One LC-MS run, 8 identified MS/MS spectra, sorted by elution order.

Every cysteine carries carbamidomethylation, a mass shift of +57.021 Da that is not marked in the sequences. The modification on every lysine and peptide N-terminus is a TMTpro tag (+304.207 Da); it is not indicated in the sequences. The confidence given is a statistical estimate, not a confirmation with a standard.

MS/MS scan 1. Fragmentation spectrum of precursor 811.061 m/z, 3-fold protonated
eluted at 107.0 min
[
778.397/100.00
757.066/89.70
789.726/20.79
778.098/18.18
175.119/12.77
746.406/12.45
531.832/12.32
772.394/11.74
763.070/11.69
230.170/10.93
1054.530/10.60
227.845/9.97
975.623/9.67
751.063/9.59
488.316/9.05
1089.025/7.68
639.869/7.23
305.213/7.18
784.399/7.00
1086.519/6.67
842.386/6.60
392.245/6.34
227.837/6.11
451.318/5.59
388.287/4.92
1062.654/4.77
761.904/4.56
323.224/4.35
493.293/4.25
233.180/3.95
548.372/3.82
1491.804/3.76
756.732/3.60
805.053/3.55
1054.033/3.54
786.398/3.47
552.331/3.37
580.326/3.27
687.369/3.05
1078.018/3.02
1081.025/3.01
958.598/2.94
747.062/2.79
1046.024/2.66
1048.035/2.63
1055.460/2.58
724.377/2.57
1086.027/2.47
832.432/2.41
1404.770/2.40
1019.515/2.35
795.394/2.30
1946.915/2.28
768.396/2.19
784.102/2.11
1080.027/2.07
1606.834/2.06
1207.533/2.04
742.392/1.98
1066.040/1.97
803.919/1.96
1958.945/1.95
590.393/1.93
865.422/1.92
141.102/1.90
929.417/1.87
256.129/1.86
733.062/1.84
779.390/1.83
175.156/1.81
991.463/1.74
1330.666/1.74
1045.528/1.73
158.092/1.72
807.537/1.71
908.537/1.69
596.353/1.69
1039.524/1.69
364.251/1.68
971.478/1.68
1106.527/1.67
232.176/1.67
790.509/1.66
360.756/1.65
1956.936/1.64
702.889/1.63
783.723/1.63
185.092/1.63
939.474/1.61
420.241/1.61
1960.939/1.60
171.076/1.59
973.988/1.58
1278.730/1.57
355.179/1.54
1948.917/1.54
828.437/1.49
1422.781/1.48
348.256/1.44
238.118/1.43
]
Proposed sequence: STSM(+15.99)DSGS(+79.97)SESPASLKR (95%)
Explained intensity: 46% | Observed mass: 2430.161 Da
Peak identities:
ion	m/z
precursor-H3PO4^3+	778.397
precursor-CH4SO^3+	789.726
y1	175.119
y12-H3PO4^2+	746.406
y7^2+	531.832
y6	975.623
y6^2+	488.316
y9^2+	639.869
cleaved tag	305.213
b5	842.386
b1	392.245
y7	1062.654
b2	493.293
y12-H3PO4	1491.804
precursor-H2O^3+	805.053
a3	552.331
b3	580.326
y6-NH3	958.598
b8-H3PO4	1055.460
y11-H3PO4	1404.770
y12^2+	795.394
y13-H3PO4	1606.834
y13-H3PO4^2+	803.919
y2-NH3	590.393
b6-CH4SO	865.422
b6	929.417
int. SPA	256.129
y1-NH3	158.092
y4	807.537
y8^2+	596.353
a1	364.251
y16-H3PO4^2+	971.478
y4-NH3	790.509
y3^2+	360.756
y11-H3PO4^2+	702.889
int. SP	185.092
y9	1278.730
int. SPA-H2O	238.118

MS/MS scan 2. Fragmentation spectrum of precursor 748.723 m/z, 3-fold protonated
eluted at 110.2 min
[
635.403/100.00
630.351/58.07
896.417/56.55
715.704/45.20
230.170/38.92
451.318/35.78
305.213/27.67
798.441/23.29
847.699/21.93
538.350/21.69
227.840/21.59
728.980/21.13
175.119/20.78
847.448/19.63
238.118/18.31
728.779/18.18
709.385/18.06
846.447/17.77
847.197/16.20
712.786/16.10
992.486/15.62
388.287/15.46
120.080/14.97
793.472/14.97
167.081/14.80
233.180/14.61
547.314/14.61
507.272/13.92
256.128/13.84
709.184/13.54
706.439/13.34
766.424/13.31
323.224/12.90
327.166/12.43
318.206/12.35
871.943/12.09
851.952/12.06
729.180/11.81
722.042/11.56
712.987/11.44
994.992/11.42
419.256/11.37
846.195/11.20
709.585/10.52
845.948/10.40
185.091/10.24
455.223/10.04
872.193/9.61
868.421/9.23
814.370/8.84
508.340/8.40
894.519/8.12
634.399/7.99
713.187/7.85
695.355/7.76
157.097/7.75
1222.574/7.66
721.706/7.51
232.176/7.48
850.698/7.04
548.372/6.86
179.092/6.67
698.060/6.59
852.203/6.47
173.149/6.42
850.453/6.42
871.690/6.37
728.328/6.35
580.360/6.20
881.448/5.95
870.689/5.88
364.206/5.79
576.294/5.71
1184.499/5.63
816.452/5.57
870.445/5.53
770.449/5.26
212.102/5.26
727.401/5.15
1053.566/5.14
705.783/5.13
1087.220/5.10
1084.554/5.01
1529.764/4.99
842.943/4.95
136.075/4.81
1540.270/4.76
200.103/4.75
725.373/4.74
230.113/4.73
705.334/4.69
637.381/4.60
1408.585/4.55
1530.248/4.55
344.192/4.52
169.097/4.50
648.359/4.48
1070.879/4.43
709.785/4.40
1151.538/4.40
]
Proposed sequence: NQT(+79.97)PAPSAAQTSAPSK (99%)
Explained intensity: 39% | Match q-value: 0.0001 | Observed mass: 2243.147 Da
Peak identities:
ion	m/z
y3	635.403
b3-H3PO4	630.351
b5	896.417
y1	451.318
cleaved tag	305.213
b5-H3PO4	798.441
y2	538.350
int. APS-H2O	238.118
y5	793.472
b2	547.314
int. APS	256.128
y4	706.439
int. APSA	327.166
y3^2+	318.206
b1	419.256
int. PSAAQ	455.223
a5	868.421
y6	894.519
b9	1222.574
b3	728.328
int. SAA-H2O	212.102
b4-H3PO4	727.401
b8-H3PO4	1053.566
int. SAA	230.113
b8	1151.538

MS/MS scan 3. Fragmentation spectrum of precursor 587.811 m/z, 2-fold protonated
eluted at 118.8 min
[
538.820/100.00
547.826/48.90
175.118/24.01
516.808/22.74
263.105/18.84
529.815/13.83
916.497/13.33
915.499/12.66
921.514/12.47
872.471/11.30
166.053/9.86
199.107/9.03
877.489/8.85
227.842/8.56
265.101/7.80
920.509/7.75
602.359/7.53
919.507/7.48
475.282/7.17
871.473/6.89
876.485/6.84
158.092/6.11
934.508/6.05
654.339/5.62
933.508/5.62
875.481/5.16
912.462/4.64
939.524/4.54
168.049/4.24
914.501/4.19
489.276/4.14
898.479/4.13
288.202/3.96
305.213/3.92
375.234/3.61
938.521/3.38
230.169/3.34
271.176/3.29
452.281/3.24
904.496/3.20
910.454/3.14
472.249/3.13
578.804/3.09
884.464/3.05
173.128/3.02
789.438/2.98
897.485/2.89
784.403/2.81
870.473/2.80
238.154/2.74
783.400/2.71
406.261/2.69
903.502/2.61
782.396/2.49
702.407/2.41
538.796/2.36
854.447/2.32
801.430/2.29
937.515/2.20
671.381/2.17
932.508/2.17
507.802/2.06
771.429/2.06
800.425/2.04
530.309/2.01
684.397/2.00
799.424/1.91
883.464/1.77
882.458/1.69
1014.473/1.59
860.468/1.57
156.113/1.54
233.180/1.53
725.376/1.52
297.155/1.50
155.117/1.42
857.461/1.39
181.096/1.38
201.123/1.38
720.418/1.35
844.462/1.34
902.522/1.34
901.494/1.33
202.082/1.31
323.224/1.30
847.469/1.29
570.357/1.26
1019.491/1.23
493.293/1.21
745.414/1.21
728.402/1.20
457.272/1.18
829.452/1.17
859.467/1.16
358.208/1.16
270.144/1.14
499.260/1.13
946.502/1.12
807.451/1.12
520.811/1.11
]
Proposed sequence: TS(+79.97)INSLR (98%)
Explained intensity: 33% | Observed mass: 1173.607 Da
Peak identities:
ion	m/z
precursor-H3PO4^2+	538.820
y1	175.118
y5	602.359
b2-H3PO4	475.282
y1-NH3	158.092
y4	489.276
y2	288.202
cleaved tag	305.213
y3	375.234
y2-NH3	271.176
y4-NH3	472.249
precursor-H2O^2+	578.804
b5-H3PO4	789.438
b1	406.261
b4-H3PO4	702.407
y6-H3PO4	671.381
b6-H3PO4	902.522
y3-NH3	358.208

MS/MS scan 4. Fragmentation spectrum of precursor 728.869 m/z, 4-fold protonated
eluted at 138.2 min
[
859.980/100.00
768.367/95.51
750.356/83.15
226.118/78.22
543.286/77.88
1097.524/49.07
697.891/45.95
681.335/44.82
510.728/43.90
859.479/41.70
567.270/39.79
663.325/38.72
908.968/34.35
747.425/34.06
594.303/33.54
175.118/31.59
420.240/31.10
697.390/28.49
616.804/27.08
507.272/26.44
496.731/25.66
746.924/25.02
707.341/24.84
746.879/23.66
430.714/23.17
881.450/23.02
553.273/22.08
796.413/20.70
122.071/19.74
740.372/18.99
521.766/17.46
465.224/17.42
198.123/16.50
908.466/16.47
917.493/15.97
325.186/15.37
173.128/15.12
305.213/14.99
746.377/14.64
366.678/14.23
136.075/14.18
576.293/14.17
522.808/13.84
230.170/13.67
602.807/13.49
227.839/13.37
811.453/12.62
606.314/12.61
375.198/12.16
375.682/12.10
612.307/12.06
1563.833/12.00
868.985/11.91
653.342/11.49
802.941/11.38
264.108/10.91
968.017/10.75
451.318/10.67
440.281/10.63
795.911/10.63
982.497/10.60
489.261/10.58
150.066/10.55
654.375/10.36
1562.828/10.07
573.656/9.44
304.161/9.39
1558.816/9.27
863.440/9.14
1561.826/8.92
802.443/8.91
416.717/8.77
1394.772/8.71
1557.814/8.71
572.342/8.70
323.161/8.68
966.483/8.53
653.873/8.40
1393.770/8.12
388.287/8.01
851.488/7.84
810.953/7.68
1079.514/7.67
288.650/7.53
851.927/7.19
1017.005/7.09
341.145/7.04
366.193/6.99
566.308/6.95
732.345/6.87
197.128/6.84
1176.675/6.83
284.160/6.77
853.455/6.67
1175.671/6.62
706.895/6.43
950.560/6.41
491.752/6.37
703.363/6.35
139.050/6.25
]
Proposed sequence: DSSSSLTDPQVSYVKS(+79.97)PAAER (99%)
Explained intensity: 60% | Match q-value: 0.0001 | Observed mass: 2911.447 Da
Peak identities:
ion	m/z
b5	768.367
b5-H2O	750.356
int. PQ	226.118
y5	543.286
b8	1097.524
y10-H3PO4^2+ iso1	697.891
b4	681.335
y13-H3PO4^2+	859.479
b4-H2O	663.325
y13^2+ iso1	908.968
y11-H3PO4^2+ iso1	747.425
b3	594.303
y1	175.118
b1	420.240
y10-H3PO4^2+	697.390
b2	507.272
y11-H3PO4^2+	746.924
y10^2+ iso1	746.879
b6	881.450
a5	740.372
int. PQ-CO	198.123
y13^2+	908.466
int. PQV	325.186
cleaved tag	305.213
y10^2+	746.377
imm Y	136.075
b3-H2O	576.293
y7-H3PO4^2+	522.808
y12-H3PO4^2+ iso1	811.453
y3	375.198
y6-H3PO4	612.307
a4	653.342
y11^2+	795.911
b7	982.497
b2-H2O	489.261
y9-H3PO4^2+ iso1	654.375
y2	304.161
b6-H2O	863.440
y10-H3PO4 iso1	1394.772
y8-H3PO4^2+	572.342
y9-H3PO4^2+	653.873
y10-H3PO4	1393.770
y12-H3PO4^2+	810.953
b8-H2O	1079.514
int. DPQ	341.145
a3	566.308
a6	853.455

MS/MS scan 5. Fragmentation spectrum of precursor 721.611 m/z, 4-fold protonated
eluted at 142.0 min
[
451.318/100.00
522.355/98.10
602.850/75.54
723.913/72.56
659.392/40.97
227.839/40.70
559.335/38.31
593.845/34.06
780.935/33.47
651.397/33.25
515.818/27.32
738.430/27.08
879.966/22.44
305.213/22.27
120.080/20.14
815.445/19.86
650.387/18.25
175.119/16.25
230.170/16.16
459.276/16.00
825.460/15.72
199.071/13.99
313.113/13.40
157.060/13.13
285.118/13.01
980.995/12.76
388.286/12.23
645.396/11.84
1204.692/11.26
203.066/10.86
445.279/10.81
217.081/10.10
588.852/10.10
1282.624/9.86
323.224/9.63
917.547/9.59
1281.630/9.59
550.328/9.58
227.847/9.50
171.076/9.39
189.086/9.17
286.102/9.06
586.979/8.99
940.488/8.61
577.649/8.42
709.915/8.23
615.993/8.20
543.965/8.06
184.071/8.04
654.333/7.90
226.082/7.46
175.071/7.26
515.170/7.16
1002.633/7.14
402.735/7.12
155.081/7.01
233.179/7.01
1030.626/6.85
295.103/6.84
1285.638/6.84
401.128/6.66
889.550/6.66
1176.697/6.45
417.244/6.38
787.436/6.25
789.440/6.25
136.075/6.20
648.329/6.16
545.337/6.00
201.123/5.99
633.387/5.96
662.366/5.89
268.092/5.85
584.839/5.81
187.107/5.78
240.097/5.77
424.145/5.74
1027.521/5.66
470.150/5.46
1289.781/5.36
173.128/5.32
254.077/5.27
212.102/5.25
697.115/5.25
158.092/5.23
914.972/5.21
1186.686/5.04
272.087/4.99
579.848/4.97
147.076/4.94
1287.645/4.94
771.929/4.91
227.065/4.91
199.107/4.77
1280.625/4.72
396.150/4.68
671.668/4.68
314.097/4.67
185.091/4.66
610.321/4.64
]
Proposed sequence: RASQGLLSSIENS(+79.97)ESDSSEAK (98%)
Explained intensity: 65% | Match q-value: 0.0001 | Observed mass: 2882.415 Da
Peak identities:
ion	m/z
y1	451.318
y2	522.355
b9^2+	602.850
b11^2+	723.913
b10^2+	659.392
b8^2+	559.335
b9-H2O^2+	593.845
b12^2+	780.935
y3	651.397
b7^2+	515.818
y4	738.430
b14-H3PO4^2+	879.966
cleaved tag	305.213
b13-H3PO4^2+	815.445
b10-H2O^2+	650.387
b6^2+	459.276
y5	825.460
int. ES-H2O	199.071
int. SS-H2O	157.060
b16-H3PO4^2+	980.995
b9	1204.692
int. SD	203.066
int. ES	217.081
b6	917.547
b8-H2O^2+	550.328
int. ES-CO	189.086
y6	940.488
int. SS	175.071
a7	1002.633
b5^2+	402.735
b7	1030.626
a6	889.550
a9	1176.697
b5-NH3	787.436
int. LS	201.123
y3-H2O	633.387
y7	1027.521
int. LS-CO	173.128
precursor-H3PO4^4+	697.115
b9-H2O	1186.686
int. SS-CO	147.076
b12-H2O^2+	771.929

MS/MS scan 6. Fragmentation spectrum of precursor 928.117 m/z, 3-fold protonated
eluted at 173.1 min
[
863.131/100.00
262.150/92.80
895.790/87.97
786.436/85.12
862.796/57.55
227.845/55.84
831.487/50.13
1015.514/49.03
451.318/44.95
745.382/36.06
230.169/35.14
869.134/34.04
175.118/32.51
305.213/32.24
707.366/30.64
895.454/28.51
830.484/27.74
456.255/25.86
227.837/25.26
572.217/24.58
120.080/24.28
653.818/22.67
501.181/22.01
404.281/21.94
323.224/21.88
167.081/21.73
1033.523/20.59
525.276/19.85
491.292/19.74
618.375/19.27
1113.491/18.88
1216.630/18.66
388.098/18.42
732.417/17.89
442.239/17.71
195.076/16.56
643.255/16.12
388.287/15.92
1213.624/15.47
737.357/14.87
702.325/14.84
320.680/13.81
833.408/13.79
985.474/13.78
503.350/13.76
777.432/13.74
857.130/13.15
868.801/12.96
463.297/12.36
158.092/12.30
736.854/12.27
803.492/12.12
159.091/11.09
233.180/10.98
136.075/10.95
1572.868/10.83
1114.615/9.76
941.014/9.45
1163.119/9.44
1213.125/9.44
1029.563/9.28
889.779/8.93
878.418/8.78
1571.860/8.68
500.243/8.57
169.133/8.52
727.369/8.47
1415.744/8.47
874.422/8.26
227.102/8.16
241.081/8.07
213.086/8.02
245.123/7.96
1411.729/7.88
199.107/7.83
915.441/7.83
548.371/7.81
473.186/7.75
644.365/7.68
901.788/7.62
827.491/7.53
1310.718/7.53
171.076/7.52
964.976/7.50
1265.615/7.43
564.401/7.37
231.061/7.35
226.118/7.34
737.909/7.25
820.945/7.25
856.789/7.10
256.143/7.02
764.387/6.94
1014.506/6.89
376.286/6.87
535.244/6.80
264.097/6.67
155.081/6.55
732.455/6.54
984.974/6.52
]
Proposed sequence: WTDGS(+79.97)LS(+79.97)PPAKEPLASDSR (99%)
Explained intensity: 32% | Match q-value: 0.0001 | Observed mass: 2781.329 Da
Peak identities:
ion	m/z
y2	262.150
precursor-H3PO4^3+ iso1	895.790
y12^2+	786.436
y7	745.382
y1	175.118
cleaved tag	305.213
b3	707.366
precursor-H3PO4^3+	895.454
b1	491.292
b7-H3PO4	1113.491
b5-H3PO4	833.408
y12-H2O^2+	777.432
a1	463.297
y1-NH3	158.092
imm W	159.091
y12 iso1	1572.868
y12	1571.860
y7-H2O	727.369
y8	874.422
y2-NH3	245.123
int. PPAKE	827.491
y11^2+	737.909
y13-H3PO4^2+	820.945
b4	764.387
y5	535.244

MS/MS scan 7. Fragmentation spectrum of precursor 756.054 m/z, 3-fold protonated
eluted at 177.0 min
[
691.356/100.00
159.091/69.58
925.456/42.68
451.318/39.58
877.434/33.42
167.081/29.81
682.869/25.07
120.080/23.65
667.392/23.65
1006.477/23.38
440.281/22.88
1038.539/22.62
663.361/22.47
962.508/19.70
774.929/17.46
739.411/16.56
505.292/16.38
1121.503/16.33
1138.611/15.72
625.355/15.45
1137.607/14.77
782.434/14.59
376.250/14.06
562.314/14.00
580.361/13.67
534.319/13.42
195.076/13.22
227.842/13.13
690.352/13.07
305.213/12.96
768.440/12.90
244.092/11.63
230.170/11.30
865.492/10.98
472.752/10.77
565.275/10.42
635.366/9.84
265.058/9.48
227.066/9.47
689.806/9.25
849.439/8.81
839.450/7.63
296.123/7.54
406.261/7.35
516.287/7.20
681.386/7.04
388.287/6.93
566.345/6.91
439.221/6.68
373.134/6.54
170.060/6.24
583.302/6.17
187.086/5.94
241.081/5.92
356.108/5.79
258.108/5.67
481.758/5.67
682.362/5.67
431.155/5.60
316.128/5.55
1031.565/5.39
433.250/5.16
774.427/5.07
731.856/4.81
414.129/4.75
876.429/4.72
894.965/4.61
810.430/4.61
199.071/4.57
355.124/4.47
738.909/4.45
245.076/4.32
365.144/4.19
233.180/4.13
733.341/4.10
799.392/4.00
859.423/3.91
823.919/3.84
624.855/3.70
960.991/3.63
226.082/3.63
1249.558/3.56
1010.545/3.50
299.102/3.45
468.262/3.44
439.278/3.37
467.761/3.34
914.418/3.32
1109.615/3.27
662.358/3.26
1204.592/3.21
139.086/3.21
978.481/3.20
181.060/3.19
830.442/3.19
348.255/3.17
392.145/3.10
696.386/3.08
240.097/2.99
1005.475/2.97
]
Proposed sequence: TQFEDLVPS(+79.97)PTSEK (99%)
Explained intensity: 29% | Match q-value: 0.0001 | Observed mass: 2265.140 Da
Peak identities:
ion	m/z
b5	925.456
y1	451.318
imm F	120.080
y3	667.392
b6	1038.539
b7 iso1	1138.611
b7	1137.607
a4	782.434
y2	580.361
b2	534.319
cleaved tag	305.213
y4	768.440
y5	865.492
y7^2+	565.275
b1	406.261
y7-H3PO4^2+	516.287
b3	681.386
y7-H3PO4	1031.565
y5^2+	433.250
b4	810.430
a6	1010.545
y6-H3PO4^2+ iso1	468.262
y6-H3PO4^2+	467.761
a7	1109.615
int. FED	392.145

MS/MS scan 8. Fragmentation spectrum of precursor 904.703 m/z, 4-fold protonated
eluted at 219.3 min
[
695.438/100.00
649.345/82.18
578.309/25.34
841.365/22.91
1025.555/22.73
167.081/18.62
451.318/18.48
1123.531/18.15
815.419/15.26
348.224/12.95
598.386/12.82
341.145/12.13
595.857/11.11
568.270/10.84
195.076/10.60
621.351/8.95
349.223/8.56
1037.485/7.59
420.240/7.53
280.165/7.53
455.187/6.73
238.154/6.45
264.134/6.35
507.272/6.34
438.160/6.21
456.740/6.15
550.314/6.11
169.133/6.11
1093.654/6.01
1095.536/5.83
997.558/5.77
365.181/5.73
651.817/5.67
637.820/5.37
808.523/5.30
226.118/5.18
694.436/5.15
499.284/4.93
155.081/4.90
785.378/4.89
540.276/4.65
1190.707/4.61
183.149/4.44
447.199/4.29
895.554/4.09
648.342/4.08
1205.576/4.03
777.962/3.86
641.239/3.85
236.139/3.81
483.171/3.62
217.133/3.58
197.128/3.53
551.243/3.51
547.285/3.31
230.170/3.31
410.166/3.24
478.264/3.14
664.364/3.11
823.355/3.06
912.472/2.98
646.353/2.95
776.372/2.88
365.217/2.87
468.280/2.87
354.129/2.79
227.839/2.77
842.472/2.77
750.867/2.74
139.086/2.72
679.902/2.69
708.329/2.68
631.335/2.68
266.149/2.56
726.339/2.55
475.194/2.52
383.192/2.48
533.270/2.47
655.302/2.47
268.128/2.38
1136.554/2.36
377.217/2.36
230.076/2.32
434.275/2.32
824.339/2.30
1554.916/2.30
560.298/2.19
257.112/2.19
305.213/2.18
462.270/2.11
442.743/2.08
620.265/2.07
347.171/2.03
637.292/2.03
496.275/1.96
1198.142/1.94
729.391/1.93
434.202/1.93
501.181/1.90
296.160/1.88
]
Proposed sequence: DSAAPS(+79.97)PIPGADNLSADPVVS(+79.97)PPTSIPFK (98%)
Explained intensity: 64% | Observed mass: 3614.783 Da
Peak identities:
ion	m/z
y3	695.438
b4	649.345
b3	578.309
b8-H3PO4	1025.555
y1	451.318
b8	1123.531
b6-H3PO4	815.419
y3^2+	348.224
y2	598.386
int. PGAD	341.145
y8^2+	595.857
int. PGADNL	568.270
a4	621.351
b1	420.240
int. PGADN	455.187
b2	507.272
a3	550.314
int. PV-CO	169.133
y7	1093.654
a8	1095.536
y4	808.523
int. PGA	226.118
int. PG	155.081
y8	1190.707
y5	895.554
y12-H3PO4^2+	777.962
int. PV	197.128
b7-H3PO4	912.472
int. PIPG	365.217
y10-H3PO4^2+	679.902
b4-H2O	631.335
int. PS(+79.97)PI	475.194
int. ADPV	383.192
int. DN	230.076
y12-H3PO4	1554.916
b3-H2O	560.298
cleaved tag	305.213
int. PPTSI	496.275
y21-H3PO4^2+	1198.142
int. PPT	296.160

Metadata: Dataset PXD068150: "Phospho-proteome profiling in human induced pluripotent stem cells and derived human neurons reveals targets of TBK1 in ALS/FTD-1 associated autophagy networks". Taxonomy: Homo sapiens. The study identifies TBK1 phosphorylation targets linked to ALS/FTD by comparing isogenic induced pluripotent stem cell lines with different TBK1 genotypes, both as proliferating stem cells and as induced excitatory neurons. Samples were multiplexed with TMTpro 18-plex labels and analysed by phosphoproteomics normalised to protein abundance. The sample: method: TMTpro 18-plex, Orbitrap HCD MS2. Digest: trypsin. Note that fragmentation was by HCD.